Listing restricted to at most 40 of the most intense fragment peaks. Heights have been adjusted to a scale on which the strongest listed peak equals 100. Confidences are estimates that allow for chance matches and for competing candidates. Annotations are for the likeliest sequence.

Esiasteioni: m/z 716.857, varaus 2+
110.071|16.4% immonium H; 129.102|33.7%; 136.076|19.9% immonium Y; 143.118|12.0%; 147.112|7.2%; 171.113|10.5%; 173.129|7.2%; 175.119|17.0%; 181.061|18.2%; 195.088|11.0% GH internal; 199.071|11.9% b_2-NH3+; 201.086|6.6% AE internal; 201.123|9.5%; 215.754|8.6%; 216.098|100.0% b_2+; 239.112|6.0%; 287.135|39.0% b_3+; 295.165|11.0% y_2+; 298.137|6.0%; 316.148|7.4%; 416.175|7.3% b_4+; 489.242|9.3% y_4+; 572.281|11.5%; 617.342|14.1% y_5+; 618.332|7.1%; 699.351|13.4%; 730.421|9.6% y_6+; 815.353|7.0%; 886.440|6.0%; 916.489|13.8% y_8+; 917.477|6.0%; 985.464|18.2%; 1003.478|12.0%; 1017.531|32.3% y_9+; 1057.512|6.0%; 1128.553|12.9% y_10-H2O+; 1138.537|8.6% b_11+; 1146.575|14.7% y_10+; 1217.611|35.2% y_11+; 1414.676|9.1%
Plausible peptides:
1) SQAETGEIKGHYL (very high, 99%)
Backbone bonds with an ion: 8 of 12
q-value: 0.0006
Measured neutral mass: 1431.699 Da

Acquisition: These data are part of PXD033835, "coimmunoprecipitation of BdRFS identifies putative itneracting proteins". The sample derives from Brachypodium distachyon. Sample conditions: material: leaf; health: healthy; extract: co-immunoprecipitation eluate, in-gel trypsin digest. Digestion protease: trypsin. Data acquired on Q Exactive HF. The software merged each recognised isotope cluster into one peak at charge 1.